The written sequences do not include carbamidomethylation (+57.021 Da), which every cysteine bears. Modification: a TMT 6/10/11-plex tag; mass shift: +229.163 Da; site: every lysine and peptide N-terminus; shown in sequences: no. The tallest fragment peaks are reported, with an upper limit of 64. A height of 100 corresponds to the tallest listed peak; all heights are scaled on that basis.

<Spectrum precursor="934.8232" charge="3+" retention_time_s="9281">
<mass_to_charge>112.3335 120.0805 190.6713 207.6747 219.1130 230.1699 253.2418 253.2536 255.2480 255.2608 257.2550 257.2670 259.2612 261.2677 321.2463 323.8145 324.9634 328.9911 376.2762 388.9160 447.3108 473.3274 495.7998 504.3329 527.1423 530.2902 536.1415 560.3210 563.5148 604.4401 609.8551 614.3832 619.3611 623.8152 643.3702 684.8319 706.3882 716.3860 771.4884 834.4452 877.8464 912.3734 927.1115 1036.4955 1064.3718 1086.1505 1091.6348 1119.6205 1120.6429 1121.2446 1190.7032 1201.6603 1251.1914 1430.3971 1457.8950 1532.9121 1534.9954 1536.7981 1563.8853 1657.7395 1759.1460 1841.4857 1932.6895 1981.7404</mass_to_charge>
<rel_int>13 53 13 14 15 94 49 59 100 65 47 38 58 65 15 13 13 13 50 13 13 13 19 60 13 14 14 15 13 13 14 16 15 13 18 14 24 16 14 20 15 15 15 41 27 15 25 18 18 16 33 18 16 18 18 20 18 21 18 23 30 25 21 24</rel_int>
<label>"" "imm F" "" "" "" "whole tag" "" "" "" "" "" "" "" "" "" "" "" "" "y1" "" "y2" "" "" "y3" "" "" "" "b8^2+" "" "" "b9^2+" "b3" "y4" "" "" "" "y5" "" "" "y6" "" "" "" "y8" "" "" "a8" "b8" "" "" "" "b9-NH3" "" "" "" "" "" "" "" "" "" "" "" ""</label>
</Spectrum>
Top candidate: RLDSLGFTVFAGCLSDQSDGAK (high, 90%)
Calculated monoisotopic mass: 2801.4424 Da | Precursor error: +1.9 ppm | Matched intensity: 29% | Backbone bonds with an ion: 10 of 21 | Source protein: 3-hydroxybutyrate dehydrogenase (MGAL_10B064348, A0A8B6HRV9) | Location: 79-100 | Neutral mass: 2801.448 Da | Stretches of unproven order: R1-D3, S4-T8, F10-L14, S15-D16

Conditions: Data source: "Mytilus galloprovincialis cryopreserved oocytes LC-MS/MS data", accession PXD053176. Derived from Mytilus galloprovincialis. Conditions of this sample: material: oocytes; multiplexed conditions: seawater control, DMSO 1.5 M, ethylene glycol 1.5 M, each cryoprotectant with flash freezing or monitored slow freezing; fraction: 6. The enzyme used for digestion was trypsin. Data were collected on LTQ Orbitrap Elite.